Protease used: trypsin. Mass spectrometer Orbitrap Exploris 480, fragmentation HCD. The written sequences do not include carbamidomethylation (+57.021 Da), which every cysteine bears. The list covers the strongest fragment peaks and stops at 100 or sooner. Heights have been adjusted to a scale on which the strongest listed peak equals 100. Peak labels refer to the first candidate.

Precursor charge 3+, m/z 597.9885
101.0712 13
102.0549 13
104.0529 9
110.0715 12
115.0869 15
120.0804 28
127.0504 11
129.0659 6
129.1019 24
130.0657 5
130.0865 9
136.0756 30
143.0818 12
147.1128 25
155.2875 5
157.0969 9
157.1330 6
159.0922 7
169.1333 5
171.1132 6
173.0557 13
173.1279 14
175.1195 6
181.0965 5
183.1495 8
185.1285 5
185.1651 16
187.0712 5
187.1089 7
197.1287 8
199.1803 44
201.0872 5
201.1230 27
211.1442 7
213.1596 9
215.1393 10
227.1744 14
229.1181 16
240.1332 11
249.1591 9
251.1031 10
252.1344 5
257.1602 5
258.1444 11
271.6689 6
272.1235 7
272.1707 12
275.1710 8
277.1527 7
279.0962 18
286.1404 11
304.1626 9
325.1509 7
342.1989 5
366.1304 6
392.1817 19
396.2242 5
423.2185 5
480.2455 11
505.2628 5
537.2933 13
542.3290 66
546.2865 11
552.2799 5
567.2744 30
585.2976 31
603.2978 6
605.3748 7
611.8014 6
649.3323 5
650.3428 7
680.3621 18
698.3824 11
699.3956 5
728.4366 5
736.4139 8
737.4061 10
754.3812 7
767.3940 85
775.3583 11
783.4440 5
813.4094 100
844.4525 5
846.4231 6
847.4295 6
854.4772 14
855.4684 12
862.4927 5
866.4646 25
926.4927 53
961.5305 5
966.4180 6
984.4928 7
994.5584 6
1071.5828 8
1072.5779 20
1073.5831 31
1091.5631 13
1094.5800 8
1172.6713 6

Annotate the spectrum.
147.11 (y1) | 423.22 (y3) | 480.25 (y4) | 567.27 (y5) | 680.36 (y6) | 767.39 (y7) | 866.46 (y8) | 1094.58 (y10) | 585.30 (b5) | 698.38 (b6) | 813.41 (b7) | 926.49 (b8) | 129.10 (y1-H2O) | 130.09 (y1-NH3) | 258.14 (y2-H2O) | 130.07 (y2-NH3++) | 961.53 (y9-H2O) | 102.05 (immonium E) | 120.08 (immonium F)

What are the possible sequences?
RIDEALDLVSLSGFEK (confidence 99%)